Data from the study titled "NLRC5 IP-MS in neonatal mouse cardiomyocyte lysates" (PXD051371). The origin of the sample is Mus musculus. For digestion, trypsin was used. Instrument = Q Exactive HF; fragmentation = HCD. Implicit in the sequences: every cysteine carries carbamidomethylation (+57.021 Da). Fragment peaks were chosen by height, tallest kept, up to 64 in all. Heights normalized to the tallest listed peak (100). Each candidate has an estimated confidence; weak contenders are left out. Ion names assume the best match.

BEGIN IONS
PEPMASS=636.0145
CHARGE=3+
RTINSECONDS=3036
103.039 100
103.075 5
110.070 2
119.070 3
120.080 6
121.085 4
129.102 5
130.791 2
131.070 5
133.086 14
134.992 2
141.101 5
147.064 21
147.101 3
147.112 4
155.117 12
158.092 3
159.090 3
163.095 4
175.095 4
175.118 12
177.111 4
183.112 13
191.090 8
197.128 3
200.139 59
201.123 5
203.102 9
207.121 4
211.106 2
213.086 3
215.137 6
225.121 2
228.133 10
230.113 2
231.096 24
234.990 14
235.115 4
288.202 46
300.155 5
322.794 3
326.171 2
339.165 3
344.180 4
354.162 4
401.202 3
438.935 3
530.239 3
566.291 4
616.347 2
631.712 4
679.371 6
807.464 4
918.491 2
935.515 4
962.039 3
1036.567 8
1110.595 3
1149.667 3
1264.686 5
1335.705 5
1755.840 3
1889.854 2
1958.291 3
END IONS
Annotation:
ion	m/z
y1 +R	175.12
y2 +L	288.20
y4 +YD	566.29
y5 +I	679.37
y6 +K	807.46
y7 +Q	935.52
y8 +T	1036.57
y9 +L	1149.67
y10 +D	1264.69
y11 +A	1335.71
b2 +NI	228.13
y1-NH3	158.09
y7-NH3	918.49
b2-NH3	211.11
a2	200.14
internal IAD	300.16
internal ITE-H2O	326.17
internal ITE	344.18
internal ADLT	401.20
Assignment: NITEIADLTQKIYDLR
Conf.: very high
Intensity explained: 35%
Bonds covered: 11 of 15
Source protein: Troponin I, cardiac muscle (Tnni3, P48787)